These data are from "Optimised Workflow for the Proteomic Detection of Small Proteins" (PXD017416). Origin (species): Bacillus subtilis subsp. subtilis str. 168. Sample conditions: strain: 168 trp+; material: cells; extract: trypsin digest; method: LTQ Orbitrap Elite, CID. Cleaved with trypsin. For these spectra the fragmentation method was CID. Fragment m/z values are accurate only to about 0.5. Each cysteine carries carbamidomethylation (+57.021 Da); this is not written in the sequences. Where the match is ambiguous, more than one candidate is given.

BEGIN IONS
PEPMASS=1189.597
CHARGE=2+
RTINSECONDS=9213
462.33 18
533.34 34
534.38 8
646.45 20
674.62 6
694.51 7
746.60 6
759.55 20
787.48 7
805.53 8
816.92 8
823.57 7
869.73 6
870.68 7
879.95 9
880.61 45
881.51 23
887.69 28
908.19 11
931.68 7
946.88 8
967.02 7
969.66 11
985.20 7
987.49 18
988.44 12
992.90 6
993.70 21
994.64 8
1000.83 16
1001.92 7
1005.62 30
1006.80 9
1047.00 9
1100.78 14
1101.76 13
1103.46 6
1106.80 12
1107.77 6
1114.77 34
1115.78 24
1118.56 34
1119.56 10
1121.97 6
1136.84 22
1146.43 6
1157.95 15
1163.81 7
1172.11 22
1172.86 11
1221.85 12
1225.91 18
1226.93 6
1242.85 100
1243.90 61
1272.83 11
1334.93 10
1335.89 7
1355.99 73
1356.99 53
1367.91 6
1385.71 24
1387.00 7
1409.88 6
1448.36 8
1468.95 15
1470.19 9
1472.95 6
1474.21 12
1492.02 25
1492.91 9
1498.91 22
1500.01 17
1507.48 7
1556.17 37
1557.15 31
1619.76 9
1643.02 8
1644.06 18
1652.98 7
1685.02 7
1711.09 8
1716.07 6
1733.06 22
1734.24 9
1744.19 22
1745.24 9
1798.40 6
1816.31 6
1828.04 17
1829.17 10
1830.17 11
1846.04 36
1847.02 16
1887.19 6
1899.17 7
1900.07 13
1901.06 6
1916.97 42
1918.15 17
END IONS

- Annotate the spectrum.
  [(1242.85, "y10+"), (1355.99, "y11+"), (1243.90, "y10+ 13C"), (1356.99, "y11+ 13C"), (1916.97, "b18+"), (1556.17, "y13+"), (1846.04, "b17+"), (533.34, "y4+"), (1114.77, "y9+"), (1118.56, "b11-H2O+"), (1557.15, "y13+ 13C"), (1005.62, "b10-H2O+"), (887.69, "y7+"), (1492.02, "b14+"), (1115.78, "y9+ 13C"), (1136.84, "b11+"), (1744.19, "y15+"), (1733.06, "b16+"), (759.55, "y6+"), (646.45, "y5+"), (462.33, "y3+"), (1225.91, "y10-NH3+"), (1828.04, "b17-H2O+"), (1918.15, "b18+ 13C"), (1000.83, "y8+"), (1847.02, "b17+ 13C"), (1468.95, "y12+"), (1900.07, "b18-NH3+"), (908.19, "y16++"), (1829.17, "b17-H2O+ 13C"), (1119.56, "b11-H2O+ 13C"), (1745.24, "y15+ 13C"), (1734.24, "b16+ 13C"), (1006.80, "b10-H2O+ 13C"), (1619.76, "b15+"), (1492.91, "b14+ 13C"), (805.53, "b8-H2O+"), (534.38, "y4+ 13C"), (1643.02, "y14+"), (870.68, "y7-NH3+"), (823.57, "b8+"), (1001.92, "y8+ 13C"), (1899.17, "b18-H2O+"), (1226.93, "y10-NH3+ 13C"), (1716.07, "b16-NH3+"), (1901.06, "b18-NH3+ 13C"), (869.73, "y7-H2O+")]

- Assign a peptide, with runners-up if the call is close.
  DDDFAATSSLIQNLQLLAWEK
ID confidence: 99%
Alternatives: none

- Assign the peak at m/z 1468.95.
  The annotation at m/z 1468.95 is y12+, which stands for the last 12 residues (LIQNLQLLAWEK), charge 1+.

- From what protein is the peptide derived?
  Putative NAD(P)H nitroreductase YfhC (yfhC, O31571), residues 117 to 137.

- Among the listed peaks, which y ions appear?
  y3, y4, y5, y6, y7, y8, y9, y10, y11, y12, y13, y14, y15 and y16.

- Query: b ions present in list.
  b8, b11, b14, b15, b16, b17 and b18.